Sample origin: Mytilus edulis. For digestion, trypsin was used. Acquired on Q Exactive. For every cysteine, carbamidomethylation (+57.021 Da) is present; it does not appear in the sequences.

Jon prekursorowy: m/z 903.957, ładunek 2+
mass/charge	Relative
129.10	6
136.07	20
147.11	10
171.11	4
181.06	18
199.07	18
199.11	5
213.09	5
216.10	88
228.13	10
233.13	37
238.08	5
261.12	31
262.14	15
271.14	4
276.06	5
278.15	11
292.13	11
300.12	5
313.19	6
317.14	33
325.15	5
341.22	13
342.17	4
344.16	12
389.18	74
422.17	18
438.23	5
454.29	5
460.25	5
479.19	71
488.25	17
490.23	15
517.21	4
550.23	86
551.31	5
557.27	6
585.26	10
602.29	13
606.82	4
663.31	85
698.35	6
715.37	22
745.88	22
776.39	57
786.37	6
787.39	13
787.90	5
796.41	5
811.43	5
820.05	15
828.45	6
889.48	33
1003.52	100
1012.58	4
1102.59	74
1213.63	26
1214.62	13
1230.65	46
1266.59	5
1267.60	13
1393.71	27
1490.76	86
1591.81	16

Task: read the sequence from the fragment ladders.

Converting the precursor at m/z 903.957 (2+) to neutral mass gives 1805.899 Da.

y series, reading in from the C-terminus, initial value water plus a proton (19.018):
y1 147.11: +128.09 = K
y2 262.14: +115.03 = D
y3 422.17: +160.03 = C(+57.02)
y4 479.19: +57.02 = G
y5 550.23: +71.04 = A
y6 663.31: +113.08 = L/I
y7 776.39: +113.08 = L/I
y8 889.48: +113.09 = L/I
y9 1003.52: +114.04 = N
y10 1102.59: +99.07 = V
y11 1230.65: +128.06 = Q
y12 1393.71: +163.06 = Y
y13 1490.76: +97.05 = P
y14 1591.81: +101.05 = T
Step from the final y ion to the whole peptide (MH+): 215.10 = a gap that fits N + T, or Q + S (order open)

Beginning at a proton (1.007), read the b ions from the N-terminus:
b2 216.10: +215.09 = a gap that fits N + T, or Q + S (order open)
b3 317.14: +101.04 = T

Partial sequence: [gap 215.09]TPYQVNLLLAGCDK. Any L could be I.

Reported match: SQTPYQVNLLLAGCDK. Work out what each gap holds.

Gap 215.09 -> SQ (215.091)
Calculated mass 1805.898 Da; observed 1805.899 Da.

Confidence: 0.99
Fragment assignments:
1003.52 y9
216.10 b2
1490.76 y13
550.23 y5
663.31 y6
1102.59 y10
389.18 internal PYQ
479.19 y4
776.39 y7
1230.65 y11
233.13 internal PY-CO
317.14 b3
889.48 y8
261.12 internal PY
1393.71 y12
1213.63 y11-NH3
715.37 internal PYQVNL
745.88 y13^2
136.07 imm(Y)
422.17 y3
199.07 b2-NH3
488.25 internal PYQV
1591.81 y14
490.23 internal QTPY
262.14 y2
341.22 internal NLL
787.39 y14-H2O^2
602.29 internal PYQVN
292.13 internal YQ
228.13 internal QV
147.11 y1
129.10 y1-H2O
786.37 b7-H2O
796.41 y14^2
787.90 y14-NH3^2
300.12 b3-NH3
276.06 internal CD
199.11 internal TP
606.82 y11-H2O^2
171.11 internal TP-CO
342.17 internal QVN